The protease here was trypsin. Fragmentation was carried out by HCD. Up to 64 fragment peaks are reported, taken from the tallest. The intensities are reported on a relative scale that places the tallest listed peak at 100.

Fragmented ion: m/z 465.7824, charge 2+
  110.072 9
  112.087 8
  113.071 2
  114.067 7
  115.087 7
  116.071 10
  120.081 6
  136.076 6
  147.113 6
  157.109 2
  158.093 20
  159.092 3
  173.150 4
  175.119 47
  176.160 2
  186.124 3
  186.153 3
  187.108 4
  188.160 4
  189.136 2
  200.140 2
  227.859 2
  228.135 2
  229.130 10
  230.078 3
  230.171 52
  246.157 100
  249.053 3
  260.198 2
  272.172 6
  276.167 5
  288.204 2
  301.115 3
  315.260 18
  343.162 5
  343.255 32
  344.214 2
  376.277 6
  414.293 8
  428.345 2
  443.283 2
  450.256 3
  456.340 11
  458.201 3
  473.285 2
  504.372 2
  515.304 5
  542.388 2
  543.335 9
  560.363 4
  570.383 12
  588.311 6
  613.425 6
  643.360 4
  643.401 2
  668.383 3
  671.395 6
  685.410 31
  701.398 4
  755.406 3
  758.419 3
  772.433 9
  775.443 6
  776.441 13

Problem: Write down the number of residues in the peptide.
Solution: Residues: 7.

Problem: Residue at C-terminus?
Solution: That is arginine (R).

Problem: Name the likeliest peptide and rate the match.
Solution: [TMT6plex]-LGAVDAR 0.90

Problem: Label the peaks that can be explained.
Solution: imm. R-17 (112.087) | y1-18 (157.109) | y1-17 (158.093) | y1 (175.119) | internal GAV (228.135) | y2-17 (229.130) | whole tag (230.171) | y2 (246.157) | a1 (315.260) | internal GAVD (343.162) | b1 (343.255) | a4 (542.388) | b4 (570.383) | y6 (588.311) | b5 (685.410)

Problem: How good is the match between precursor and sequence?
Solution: +0.6 ppm, based on a calculated m/z of 465.7821.